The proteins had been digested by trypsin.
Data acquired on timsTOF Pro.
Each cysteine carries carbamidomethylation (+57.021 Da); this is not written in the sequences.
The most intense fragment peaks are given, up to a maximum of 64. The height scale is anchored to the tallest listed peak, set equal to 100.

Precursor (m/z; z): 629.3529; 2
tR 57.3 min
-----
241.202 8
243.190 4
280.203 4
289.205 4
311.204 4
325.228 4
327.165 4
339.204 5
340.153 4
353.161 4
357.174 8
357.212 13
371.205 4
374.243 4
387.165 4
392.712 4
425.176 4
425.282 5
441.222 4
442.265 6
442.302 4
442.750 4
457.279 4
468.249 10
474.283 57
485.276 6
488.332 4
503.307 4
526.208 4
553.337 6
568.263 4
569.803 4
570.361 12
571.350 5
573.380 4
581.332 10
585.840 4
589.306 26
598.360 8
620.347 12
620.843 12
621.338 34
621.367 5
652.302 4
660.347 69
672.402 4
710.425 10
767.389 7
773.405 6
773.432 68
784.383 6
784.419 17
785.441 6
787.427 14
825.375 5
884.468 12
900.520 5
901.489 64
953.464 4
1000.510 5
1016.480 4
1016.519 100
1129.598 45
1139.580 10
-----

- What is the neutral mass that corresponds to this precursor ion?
  From (m/z − 1.00728) × 2 we get 1256.691 Da.

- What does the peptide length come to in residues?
  10 amino acid residues.

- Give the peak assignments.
  y3 +WIR (474.283), y4 +D (589.306), y5 +A (660.347), y6 +L (773.432), y7 +Q (901.489), y8 +D (1016.519), y9 +L (1129.598), b3 +KLD (357.212), b4 +Q (485.276), b5 +L (598.360), b7 +AD (784.419), b7^2 (392.712), y7-NH3 (884.468), b3-H2O (339.204), b4-NH3 (468.249), b5-NH3 (581.332), b7-NH3 (767.389), b8-NH3 (953.464), a4 (457.279), a5 (570.361), precursor-H2O^2 (620.347), precursor-NH3^2 (620.843)

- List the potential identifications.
  KLDQLADWIR, 0.99

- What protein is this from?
  Mothers against decapentaplegic homolog (JYZ213_LOCUS23807, A0A814SJB8, Adineta steineri), residues 558 to 567 (not unique: other genes encoding it, 2).